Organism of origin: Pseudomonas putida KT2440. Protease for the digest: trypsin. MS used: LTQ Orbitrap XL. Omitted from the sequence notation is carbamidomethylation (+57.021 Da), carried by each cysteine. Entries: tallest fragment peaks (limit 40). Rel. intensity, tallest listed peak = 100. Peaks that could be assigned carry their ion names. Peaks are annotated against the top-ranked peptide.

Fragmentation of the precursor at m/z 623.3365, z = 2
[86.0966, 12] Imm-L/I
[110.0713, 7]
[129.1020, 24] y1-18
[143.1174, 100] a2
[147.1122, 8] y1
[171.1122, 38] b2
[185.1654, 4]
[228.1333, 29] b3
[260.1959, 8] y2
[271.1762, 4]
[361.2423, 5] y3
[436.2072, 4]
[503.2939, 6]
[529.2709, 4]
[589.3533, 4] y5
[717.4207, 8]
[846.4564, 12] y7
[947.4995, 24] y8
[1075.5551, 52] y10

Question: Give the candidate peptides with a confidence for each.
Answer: AVGATEQVETLK (confidence 99%)